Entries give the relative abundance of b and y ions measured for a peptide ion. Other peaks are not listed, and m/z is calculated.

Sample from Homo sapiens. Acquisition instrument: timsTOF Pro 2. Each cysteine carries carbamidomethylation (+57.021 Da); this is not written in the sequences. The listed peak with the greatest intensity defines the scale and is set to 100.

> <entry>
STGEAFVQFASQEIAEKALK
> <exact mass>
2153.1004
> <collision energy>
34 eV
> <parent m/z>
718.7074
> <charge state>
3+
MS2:
260.20 83 y2 / 331.23 70 y3 / 375.15 59 b4
558.82 23 y10^2 / 588.37 29 y5 / 594.34 28 y11^2
659.41 61 y6 / 667.87 62 y12^2 / 692.33 32 b7
731.90 100 y13^2 / 772.49 24 y7 / 781.43 61 y14^2
820.38 13 b8 / 854.97 30 y15^2 / 890.49 48 y16^2
901.54 30 y8 / 955.01 59 y17^2 / 983.52 42 y18^2
1029.59 26 y9 / 1038.49 25 b10 / 1116.63 59 y10
1187.66 44 y11 / 1334.73 37 y12 / 1462.79 24 y13

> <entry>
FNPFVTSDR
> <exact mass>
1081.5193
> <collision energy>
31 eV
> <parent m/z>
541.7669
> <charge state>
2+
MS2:
262.12 12 b2 / 377.18 11 y3 / 478.23 24 y4
506.24 19 b4 / 577.29 100 y5 / 724.36 35 y6
821.42 25 y7

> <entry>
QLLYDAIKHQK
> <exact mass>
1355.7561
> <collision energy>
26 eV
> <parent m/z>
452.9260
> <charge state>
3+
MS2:
355.23 62 b3 / 362.73 39 y6^2 / 412.23 100 y3
420.24 72 y7^2 / 501.77 79 y8^2 / 518.30 86 b4
540.33 70 y4 / 558.31 45 y9^2 / 605.83 16 b10^2
653.41 33 y5 / 724.45 49 y6 / 839.47 47 y7
1002.54 33 y8